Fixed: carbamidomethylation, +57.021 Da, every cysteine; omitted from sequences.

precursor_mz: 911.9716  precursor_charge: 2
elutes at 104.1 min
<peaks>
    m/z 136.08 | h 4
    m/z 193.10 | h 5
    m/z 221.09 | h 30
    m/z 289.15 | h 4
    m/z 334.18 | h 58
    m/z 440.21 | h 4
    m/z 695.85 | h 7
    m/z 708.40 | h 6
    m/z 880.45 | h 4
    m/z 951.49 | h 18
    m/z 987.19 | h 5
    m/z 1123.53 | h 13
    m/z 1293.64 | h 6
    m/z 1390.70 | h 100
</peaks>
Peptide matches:
  GYIVPGLGDAGDRLYGTV, probability 90%
PTMs: none | Chemical formula: C82H127N21O26 | Calculated monoisotopic mass: 1821.9261 Da | Precursor mass error: +1.4 ppm | Intensity explained: 97% | Bonds covered: 8 of 17 | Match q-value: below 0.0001 | Source protein: Uracil phosphoribosyltransferase (upp, A0ACD4B8R1) | Location: 193-210 | Observed mass: 1821.929 Da | Stretches of unproven order: G1-Y2, G6-L7, G8-D9, G11-D12, R13-V18
Annotated peaks: 708.40 is y6, 880.45 is y8, 951.49 is y9, 1123.53 is y11, 1293.64 is y13, 1390.70 is y14, 695.85 is y14++, 221.09 is b2, 334.18 is b3, 193.10 is a2, 440.21 is internal PGLGD, 136.08 is imm. Y

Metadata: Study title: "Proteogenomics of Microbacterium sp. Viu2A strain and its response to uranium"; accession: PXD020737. Taxonomy: Microbacterium sp. The sample: strain: Viu2A. Protease for the digest: trypsin. MS/MS acquired on Q Exactive HF.